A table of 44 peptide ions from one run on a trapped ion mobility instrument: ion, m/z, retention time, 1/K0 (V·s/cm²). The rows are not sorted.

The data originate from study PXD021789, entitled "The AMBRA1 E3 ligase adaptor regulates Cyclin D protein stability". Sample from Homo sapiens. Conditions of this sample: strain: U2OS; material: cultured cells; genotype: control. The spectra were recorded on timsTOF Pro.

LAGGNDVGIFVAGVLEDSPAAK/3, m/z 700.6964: 32.8 min, 1/K0 0.986
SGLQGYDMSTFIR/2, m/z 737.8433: 23.4 min, 1/K0 1.012
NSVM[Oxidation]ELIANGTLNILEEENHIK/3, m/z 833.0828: 32.8 min, 1/K0 1.041
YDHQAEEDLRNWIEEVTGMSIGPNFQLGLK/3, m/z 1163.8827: 40.6 min, 1/K0 1.080
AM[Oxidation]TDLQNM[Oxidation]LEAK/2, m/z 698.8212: 12.1 min, 1/K0 1.000
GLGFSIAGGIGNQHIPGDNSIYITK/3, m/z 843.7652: 41.8 min, 1/K0 0.961
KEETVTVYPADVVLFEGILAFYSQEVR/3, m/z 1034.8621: 44.9 min, 1/K0 1.097
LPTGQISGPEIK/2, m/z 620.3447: 15.7 min, 1/K0 0.917
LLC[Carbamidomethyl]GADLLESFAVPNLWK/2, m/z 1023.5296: 39.2 min, 1/K0 1.188
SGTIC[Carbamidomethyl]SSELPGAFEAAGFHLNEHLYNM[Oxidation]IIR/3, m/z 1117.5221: 30.5 min, 1/K0 1.096
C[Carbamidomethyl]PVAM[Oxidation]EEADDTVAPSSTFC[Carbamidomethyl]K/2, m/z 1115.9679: 15.6 min, 1/K0 1.216
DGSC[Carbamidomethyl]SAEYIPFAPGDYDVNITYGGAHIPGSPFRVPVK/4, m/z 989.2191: 31.3 min, 1/K0 1.121
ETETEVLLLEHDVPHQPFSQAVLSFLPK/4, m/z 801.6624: 35.4 min, 1/K0 0.981
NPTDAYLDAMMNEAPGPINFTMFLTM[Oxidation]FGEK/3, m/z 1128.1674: 44.1 min, 1/K0 1.140
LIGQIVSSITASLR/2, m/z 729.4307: 32.2 min, 1/K0 1.055
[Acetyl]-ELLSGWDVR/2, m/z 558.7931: 9.5 min, 1/K0 0.882
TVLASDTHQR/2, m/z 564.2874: 0.0 min, 1/K0 0.914
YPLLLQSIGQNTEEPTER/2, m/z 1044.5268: 24.6 min, 1/K0 1.204
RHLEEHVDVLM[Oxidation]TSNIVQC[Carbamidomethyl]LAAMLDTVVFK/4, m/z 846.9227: 44.5 min, 1/K0 0.930
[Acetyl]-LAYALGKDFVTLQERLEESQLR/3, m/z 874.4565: 40.2 min, 1/K0 1.117
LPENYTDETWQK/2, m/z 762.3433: 15.3 min, 1/K0 1.009
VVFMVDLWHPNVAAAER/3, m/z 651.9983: 29.0 min, 1/K0 0.865
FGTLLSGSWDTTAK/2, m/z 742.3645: 22.8 min, 1/K0 1.017
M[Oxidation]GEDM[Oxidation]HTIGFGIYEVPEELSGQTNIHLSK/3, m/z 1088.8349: 27.4 min, 1/K0 1.141
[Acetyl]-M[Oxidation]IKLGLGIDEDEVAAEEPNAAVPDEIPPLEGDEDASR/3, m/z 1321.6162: 31.8 min, 1/K0 1.169
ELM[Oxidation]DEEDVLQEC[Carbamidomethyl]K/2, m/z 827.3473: 15.2 min, 1/K0 1.060
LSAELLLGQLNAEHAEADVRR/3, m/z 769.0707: 24.6 min, 1/K0 1.013
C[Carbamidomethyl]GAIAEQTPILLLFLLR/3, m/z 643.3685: 44.8 min, 1/K0 0.928
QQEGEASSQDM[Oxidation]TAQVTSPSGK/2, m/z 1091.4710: 6.8 min, 1/K0 1.186
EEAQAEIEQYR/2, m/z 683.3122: 11.9 min, 1/K0 0.971
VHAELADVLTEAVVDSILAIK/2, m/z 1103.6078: 45.1 min, 1/K0 1.256
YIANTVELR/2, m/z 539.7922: 14.0 min, 1/K0 0.884
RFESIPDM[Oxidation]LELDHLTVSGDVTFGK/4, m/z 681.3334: 27.5 min, 1/K0 0.936
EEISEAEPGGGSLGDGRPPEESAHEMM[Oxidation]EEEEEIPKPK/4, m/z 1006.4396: 17.3 min, 1/K0 1.151
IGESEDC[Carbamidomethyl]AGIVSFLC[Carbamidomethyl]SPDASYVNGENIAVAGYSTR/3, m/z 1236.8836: 32.1 min, 1/K0 1.133
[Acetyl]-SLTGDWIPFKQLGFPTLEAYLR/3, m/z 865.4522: 36.7 min, 1/K0 0.998
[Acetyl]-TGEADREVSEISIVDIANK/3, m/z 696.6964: 34.5 min, 1/K0 0.936
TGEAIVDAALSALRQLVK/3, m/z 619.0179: 42.3 min, 1/K0 0.945
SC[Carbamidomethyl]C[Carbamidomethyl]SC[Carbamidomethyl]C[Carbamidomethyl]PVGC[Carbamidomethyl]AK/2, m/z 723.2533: 4.2 min, 1/K0 0.964
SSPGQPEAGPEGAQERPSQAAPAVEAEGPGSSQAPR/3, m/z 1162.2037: 13.7 min, 1/K0 1.086
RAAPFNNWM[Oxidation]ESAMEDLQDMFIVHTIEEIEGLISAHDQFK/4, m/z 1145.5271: 46.9 min, 1/K0 1.268
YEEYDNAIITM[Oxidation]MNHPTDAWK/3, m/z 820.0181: 22.4 min, 1/K0 0.956
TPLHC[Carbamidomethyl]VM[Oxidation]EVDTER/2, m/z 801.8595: 11.0 min, 1/K0 1.043
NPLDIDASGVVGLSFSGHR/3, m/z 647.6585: 25.8 min, 1/K0 0.975